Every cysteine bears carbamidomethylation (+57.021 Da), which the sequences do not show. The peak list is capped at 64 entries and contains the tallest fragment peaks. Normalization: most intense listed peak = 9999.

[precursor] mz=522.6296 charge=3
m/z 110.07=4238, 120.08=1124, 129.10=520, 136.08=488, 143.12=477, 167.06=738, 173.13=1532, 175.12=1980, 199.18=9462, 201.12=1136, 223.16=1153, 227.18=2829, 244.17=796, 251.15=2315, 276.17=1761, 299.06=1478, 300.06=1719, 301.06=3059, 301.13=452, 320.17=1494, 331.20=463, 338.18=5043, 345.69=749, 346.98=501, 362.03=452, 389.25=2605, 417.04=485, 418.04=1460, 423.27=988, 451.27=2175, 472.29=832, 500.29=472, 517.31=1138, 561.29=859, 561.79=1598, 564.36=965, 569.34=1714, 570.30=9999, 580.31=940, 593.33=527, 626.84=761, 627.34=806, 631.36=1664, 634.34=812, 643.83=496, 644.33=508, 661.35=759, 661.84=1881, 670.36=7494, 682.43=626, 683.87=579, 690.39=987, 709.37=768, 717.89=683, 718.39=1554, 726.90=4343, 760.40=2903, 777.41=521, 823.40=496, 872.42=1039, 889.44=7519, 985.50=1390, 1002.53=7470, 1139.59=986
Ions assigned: 570.30 (y9 2+), 199.18 (a2), 889.44 (y7), 670.36 (y11 2+), 1002.53 (y8), 338.18 (internal-SLH), 726.90 (y12 2+), 110.07 (H immonium), 760.40 (y6), 227.18 (b2), 389.25 (y3), 251.15 (internal-LH), 451.27 (internal-LSLH), 175.12 (y1), 661.84 (y11-NH3 2+), 276.17 (y2), 631.36 (y5), 561.79 (y9-NH3 2+), 173.13 (internal-LS-CO), 320.17 (internal-SLH-H2O), 985.50 (y8-NH3), 223.16 (internal-LH-CO), 517.31 (y4), 201.12 (internal-LS), 872.42 (y7-NH3), 1139.59 (y9), 564.36 (b5), 580.31 (b10-H2O 2+), 561.29 (y9-H2O 2+), 626.84 (y10 2+), 661.35 (y11-H2O 2+), 717.89 (y12-H2O 2+), 500.29 (y4-NH3)
Putative IDs:
1. LLSLHLEENQLTR (0.99)
Source protein: Leucine-rich repeat neuronal protein 2 (LRRN2, O75325) | Organism: Homo sapiens | Neutral mass: 1564.867 Da | Stretches of unproven order: none

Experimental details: Organism(s): Homo sapiens. How were the ions fragmented? By HCD.